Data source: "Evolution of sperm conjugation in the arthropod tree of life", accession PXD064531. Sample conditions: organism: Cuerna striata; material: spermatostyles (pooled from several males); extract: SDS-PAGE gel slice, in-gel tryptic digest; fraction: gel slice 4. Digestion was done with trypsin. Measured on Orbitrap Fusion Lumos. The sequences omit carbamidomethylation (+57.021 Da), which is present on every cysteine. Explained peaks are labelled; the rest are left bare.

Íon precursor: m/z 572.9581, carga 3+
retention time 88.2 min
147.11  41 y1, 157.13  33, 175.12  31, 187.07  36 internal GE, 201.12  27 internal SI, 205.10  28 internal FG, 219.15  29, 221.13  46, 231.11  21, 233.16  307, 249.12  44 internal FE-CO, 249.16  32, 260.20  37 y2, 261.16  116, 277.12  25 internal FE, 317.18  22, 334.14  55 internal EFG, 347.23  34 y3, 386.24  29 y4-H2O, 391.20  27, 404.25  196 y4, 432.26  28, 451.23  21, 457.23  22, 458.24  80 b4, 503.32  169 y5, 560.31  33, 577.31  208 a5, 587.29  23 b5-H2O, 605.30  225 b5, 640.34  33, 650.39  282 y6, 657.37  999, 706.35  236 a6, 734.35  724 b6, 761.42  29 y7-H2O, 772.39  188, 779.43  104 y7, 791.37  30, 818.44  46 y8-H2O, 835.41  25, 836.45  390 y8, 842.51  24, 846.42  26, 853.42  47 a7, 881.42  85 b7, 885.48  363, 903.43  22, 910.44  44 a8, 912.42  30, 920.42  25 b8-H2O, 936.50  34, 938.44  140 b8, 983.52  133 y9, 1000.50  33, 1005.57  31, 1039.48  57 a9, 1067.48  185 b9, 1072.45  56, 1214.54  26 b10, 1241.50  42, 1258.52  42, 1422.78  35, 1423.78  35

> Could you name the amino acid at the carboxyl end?
K, lysine.

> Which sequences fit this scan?
- VRDSFEFGEFVGSIK, 99%

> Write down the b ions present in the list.
b4, b5, b6, b7, b8, b9 and b10.